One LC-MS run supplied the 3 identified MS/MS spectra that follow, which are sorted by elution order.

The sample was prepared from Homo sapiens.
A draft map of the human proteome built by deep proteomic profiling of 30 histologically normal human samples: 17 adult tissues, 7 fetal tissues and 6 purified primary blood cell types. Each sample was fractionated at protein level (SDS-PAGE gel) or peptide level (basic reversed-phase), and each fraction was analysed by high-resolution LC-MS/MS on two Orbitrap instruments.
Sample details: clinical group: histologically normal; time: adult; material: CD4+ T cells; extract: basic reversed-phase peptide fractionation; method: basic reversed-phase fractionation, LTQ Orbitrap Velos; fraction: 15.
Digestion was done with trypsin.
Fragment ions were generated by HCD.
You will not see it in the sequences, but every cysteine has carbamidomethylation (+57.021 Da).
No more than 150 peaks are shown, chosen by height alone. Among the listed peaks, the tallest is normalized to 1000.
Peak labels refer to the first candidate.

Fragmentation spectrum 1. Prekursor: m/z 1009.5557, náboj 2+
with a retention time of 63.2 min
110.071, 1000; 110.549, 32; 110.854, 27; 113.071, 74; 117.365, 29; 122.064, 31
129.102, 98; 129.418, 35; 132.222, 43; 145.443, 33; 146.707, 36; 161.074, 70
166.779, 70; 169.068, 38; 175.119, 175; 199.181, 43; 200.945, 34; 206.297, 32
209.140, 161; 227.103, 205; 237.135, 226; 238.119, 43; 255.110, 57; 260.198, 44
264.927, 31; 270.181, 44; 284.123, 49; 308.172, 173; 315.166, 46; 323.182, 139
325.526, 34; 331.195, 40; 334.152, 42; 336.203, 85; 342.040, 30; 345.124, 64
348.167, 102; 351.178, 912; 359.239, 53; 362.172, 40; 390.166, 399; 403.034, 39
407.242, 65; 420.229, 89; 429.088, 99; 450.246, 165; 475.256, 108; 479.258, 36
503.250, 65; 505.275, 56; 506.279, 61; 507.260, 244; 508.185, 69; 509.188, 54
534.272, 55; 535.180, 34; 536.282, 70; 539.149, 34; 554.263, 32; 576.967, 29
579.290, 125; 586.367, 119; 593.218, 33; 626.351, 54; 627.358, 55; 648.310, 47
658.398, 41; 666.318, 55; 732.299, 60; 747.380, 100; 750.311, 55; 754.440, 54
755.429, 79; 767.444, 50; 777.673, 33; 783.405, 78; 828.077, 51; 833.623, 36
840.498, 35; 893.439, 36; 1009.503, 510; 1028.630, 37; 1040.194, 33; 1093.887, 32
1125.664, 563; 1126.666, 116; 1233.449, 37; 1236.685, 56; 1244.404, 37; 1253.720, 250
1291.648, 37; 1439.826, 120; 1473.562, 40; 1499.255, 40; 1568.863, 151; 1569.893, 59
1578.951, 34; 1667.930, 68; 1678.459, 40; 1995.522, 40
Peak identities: 175.119: y1 +R; 359.239: y3 +AL; 586.367: y5 +NL; 1125.664: y10; 1253.720: y11 +Q; 627.358: y11++; 1439.826: y13 +SV; 1568.863: y14 +E; 1667.930: y15 +V; 351.178: b3 +[Carbamyl]-AVH; 450.246: b4 +V; 579.290: b5 +E; 666.318: b6 +S; 893.439: b8 +VQ; 1236.685: y11-NH3; 648.310: b6-H2O; 747.380: b7-H2O; 323.182: a3; 209.140: internal VH-CO; 237.135: internal VH; 315.166: internal SVQ; 336.203: internal VHV; 110.071: imm H; 1126.666: y10 13C
Assignment: [Carbamyl]-AVHVESVQPLSLENLALR (99%)
Mods: carbamylation on the N-terminus; Formula: C88H148N26O28; Calculated monoisotopic mass: 2017.0956 Da; Precursor error: +0.6 ppm; Explained intensity: 49%; Observed mass: 2017.097 Da; Order not shown by the fragments: A1-H3, P9-E13, N14-L15, A16-L17

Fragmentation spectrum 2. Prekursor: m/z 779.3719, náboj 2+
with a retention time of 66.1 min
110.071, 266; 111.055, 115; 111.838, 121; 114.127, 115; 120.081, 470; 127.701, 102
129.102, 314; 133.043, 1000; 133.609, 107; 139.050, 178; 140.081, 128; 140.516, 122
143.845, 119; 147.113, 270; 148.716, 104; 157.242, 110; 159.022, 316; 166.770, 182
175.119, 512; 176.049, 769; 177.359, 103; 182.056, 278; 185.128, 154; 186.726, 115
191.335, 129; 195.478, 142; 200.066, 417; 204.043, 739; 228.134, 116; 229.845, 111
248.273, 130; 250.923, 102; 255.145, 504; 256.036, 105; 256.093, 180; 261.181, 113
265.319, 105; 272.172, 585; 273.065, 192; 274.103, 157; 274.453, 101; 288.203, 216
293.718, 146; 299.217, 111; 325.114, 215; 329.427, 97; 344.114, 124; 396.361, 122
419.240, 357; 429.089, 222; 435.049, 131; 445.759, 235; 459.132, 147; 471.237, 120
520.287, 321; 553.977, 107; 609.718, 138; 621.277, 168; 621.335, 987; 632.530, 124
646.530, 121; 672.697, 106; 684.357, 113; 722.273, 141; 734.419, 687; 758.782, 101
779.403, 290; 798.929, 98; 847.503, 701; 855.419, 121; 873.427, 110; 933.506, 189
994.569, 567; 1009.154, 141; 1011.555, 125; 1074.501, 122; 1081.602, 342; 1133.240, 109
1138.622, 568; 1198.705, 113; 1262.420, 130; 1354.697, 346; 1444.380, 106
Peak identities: 175.119: y1 +R; 272.172: y2 +P; 419.240: y3 +F; 520.287: y4 +T; 621.335: y5 +T; 734.419: y6 +L; 847.503: y7 +L; 994.569: y8 +F; 1081.602: y9 +S; 1138.622: y10 +G; 1354.697: y12 +SE; 204.043: b1 +[Carbamyl]-C; 255.145: y2-NH3; 273.065: b2-H2O; 459.132: b4-H2O; 176.049: a1; 256.093: internal SEG-H2O; 274.103: internal SEG; 120.081: imm F; 133.043: imm C(cam)
Assignment: [Carbamyl]-CSEGSFLLTTFPR (99%)
Mods: carbamylation on the N-terminus; Formula: C68H104N18O22S; Calculated monoisotopic mass: 1556.7293 Da; Precursor error: -0.1 ppm; Explained intensity: 52%; Observed mass: 1556.729 Da; Order not shown by the fragments: S2-E3

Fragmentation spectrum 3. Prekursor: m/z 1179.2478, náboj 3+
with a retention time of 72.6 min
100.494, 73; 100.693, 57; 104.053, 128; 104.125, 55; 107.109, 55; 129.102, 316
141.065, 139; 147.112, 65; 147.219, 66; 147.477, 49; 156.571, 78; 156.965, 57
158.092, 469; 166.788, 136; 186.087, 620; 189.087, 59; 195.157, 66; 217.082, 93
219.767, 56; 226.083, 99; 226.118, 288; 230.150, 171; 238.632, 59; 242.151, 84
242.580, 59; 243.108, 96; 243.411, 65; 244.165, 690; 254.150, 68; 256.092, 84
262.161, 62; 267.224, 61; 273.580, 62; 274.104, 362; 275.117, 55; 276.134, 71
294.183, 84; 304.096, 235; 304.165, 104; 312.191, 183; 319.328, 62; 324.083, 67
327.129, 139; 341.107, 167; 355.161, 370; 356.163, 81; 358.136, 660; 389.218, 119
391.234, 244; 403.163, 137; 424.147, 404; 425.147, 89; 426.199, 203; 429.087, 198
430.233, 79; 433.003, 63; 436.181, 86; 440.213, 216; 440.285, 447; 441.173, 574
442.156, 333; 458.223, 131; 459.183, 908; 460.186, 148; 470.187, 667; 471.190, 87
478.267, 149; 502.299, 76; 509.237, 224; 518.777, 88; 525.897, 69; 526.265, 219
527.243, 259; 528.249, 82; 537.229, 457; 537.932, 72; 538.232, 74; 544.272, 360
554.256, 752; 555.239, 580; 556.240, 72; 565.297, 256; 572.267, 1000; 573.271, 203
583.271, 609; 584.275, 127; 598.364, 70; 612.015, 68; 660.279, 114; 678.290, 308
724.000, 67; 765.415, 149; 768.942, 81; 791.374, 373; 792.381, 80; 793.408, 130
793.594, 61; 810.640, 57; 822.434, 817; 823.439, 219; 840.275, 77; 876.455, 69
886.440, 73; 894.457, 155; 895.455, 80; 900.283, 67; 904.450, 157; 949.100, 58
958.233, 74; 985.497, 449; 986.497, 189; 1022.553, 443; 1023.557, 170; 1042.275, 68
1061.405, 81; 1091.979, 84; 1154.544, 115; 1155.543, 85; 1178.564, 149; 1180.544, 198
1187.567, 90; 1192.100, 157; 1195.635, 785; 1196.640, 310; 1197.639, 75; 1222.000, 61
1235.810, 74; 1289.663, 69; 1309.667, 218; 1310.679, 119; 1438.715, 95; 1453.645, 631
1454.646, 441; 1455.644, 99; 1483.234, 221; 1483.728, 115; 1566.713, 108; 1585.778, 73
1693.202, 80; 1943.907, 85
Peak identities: 147.112: y1 +K; 244.165: y2 +P; 391.234: y3 +F; 478.267: y4 +S; 565.297: y5 +S; 765.415: y7 +SL; 822.434: y8 +G; 985.497: y9 +Y; 1195.635: y11 +PL; 1309.667: y12 +N; 1438.715: y13 +E; 1585.778: y14 +F; 186.087: b2 +NA; 243.108: b3 +G; 358.136: b4 +D; 459.183: b5 +T; 572.267: b6 +L; 129.102: y1-H2O; 226.083: b3-NH3; 341.107: b4-NH3; 441.173: b5-H2O; 442.156: b5-NH3; 554.256: b6-H2O; 555.239: b6-NH3; 158.092: a2; 544.272: a6; 189.087: internal DT-CO; 217.082: internal DT; 226.118: internal PQ; 230.150: internal TK; 256.092: internal GDT-H2O; 274.104: internal GDT; 294.183: internal TLP-H2O; 312.191: internal TLP; 355.161: internal PQE; 440.285: internal PLTK; 470.187: internal PQED; 583.271: internal PQEDL; 104.053: imm M; 356.163: internal PQE 13C; 460.186: b5 13C; 471.190: internal PQED 13C; 556.240: b6-NH3 13C; 573.271: b6 13C; 584.275: internal PQEDL 13C; 823.439: y8 13C; 986.497: y9 13C; 1196.640: y11 13C; 1197.639: y11 13C2; 1310.679: y12 13C
Assignment: NAGDTLPQEDLPLTKPEMFENPLYGSLSSFPK (99%)
Mods: none; Formula: C159H243N37O52S; Calculated monoisotopic mass: 3534.7229 Da; Precursor error: -0.4 ppm; Explained intensity: 59%; Observed mass: 3534.722 Da; Order not shown by the fragments: N1-A2, P7-M18, P22-L23, S26-L27